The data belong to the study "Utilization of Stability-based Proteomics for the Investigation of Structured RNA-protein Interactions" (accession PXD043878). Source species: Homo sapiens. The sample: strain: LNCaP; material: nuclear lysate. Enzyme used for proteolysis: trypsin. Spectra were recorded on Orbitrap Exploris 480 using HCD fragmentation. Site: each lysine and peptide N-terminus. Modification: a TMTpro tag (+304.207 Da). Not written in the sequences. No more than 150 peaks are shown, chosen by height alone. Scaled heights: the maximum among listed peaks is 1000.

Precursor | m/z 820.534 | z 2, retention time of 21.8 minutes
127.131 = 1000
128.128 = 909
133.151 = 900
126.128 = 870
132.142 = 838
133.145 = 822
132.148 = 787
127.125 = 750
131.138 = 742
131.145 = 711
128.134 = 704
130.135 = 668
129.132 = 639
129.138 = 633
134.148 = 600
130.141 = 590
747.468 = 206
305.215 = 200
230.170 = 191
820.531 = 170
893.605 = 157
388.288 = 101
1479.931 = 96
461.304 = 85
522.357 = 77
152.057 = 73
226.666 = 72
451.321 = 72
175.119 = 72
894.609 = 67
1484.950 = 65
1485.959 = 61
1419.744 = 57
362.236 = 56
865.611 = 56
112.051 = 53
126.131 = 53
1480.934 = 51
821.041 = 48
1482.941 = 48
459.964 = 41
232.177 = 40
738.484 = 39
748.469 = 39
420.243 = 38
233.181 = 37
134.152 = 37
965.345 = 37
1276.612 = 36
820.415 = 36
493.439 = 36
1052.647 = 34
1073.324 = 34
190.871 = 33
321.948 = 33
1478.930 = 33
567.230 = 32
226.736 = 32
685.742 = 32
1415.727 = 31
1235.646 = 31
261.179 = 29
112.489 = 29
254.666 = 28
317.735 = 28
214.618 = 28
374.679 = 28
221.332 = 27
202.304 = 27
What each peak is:
reporter ion 126.13
reporter ion 126.13
reporter ion 127.13
reporter ion 127.13
reporter ion 128.13
reporter ion 128.13
reporter ion 129.13
reporter ion 129.14
reporter ion 130.14
reporter ion 130.14
reporter ion 131.14
reporter ion 131.15
reporter ion 132.14
reporter ion 132.15
reporter ion 133.15
reporter ion 133.15
reporter ion 134.15
reporter ion 134.15
cleaved tag 305.22
b1 362.24
y1 451.32
b2 461.30
y2 522.36
y4 747.47
y4 isotope 748.47
a3 865.61
b3 893.61
b3 isotope 894.61
Best match: GVKPQAK, 95%
Molecular formula: C56[13C]21H133N13[15N]6O18; Calculated monoisotopic mass: 1639.0603 Da; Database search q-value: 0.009; Protein: Nucleolar and coiled-body phosphoprotein 1 (NOLC1, Q14978); Position in protein: 149-155